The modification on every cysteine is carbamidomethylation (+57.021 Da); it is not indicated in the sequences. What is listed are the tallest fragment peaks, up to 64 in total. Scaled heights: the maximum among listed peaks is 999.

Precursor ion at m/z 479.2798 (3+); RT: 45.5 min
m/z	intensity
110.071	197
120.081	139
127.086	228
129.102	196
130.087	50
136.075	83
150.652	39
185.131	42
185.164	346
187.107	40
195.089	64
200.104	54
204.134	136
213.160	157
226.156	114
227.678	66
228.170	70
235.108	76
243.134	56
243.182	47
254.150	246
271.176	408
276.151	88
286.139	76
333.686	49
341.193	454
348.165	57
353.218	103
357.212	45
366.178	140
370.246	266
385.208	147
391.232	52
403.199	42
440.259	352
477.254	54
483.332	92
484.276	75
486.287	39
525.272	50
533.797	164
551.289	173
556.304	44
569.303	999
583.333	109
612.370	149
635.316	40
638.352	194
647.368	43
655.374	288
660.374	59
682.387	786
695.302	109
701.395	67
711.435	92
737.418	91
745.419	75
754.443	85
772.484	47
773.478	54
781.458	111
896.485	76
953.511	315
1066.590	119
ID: (+43.01)-VKVLGDVIEVHGK
Conf.: fair, 80%
Close rivals: VK(+43.01)VLGDVIEVHGK - speculative, 5%
Same sequence; the site is what is uncertain.
Source protein: Alpha-crystallin B chain (CRYAB, P02511) | Protein positions: 91-103 | Protein's organism: Homo sapiens | Precursor neutral mass: 1434.818 Da
Identified fragments under the best match:
- 110.071: Imm-H
- 127.086: b2-H2O 2+
- 129.102: y1-H2O
- 130.087: y1-NH3
- 185.164: int. VL-CO
- 187.107: y2-NH3
- 195.089: int. HG
- 204.134: y2
- 213.160: int. VL
- 228.170: int. KV
- 243.134: int. IE
- 243.182: a2
- 254.150: b2-NH3
- 271.176: b2
- 276.151: y5-H2O 2+
- 286.139: int. LGD
- 341.193: y3
- 348.165: int. EVH-H2O
- 353.218: b3-NH3
- 366.178: int. EVH
- 370.246: b3
- 385.208: int. VLGD
- 391.232: y7 2+
- 440.259: y4
- 477.254: y9 2+
- 483.332: b4
- 533.797: y10 2+
- 551.289: y5-H2O
- 569.303: y5
- 583.333: y11 2+
- 638.352: b6-NH3
- 655.374: b6
- 682.387: y6
- 737.418: b7-NH3
- 754.443: b7
- 781.458: y7
- 896.485: y8
- 953.511: y9
- 1066.590: y10

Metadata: The sample derives from Homo sapiens. Conditions of this sample: material: colon biopsy tissue; clinical group: severe ulcerative colitis; treatment: none (no infliximab history). Protein cleavage by trypsin. Instrument = Orbitrap Exploris 480; fragmentation = HCD.